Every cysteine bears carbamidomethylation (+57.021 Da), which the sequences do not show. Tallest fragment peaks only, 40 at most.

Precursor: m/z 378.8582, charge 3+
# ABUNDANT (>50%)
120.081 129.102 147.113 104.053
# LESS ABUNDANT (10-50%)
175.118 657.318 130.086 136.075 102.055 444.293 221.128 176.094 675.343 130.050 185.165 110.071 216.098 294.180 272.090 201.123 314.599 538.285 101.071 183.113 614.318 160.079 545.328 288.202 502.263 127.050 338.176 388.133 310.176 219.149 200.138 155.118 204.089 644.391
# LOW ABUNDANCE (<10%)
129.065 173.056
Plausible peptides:
1) MTNLHDIYK 0.99
Theoretical neutral mass: 1133.5539 Da; Error: -1.0 ppm; Share of listed intensity explained: 37%; Bond coverage: 5 of 8; Protein match: non-specific serine/threonine protein kinase (AXG93_2752s1760, A0A176VUW8); Organism: Marchantia polymorpha
Interpreted peaks:
- y1 +K, 147.11
- y2 +Y, 310.18
- y4 +DI, 538.29
- y5 +H, 675.34
- y5++, 338.18
- y8++ +TNL, 502.26
- y1-H2O, 129.10
- y1-NH3, 130.09
- imm. M, 104.05
- imm. H, 110.07
- imm. Y, 136.08

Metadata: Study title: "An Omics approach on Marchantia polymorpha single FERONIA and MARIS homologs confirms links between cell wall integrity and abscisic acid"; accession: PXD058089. The origin of the sample is Marchantia polymorpha. Experimental condition: run type: fraction series; material: thallus with rhizoids; pooled conditions: Tak-1, Tak-2, Mpfer-1, Mpmri-1; extract: strong cation exchange fractionation; fraction: SCX fraction 8. Digestion: trypsin. Run on Q Exactive Plus, fragmented with HCD.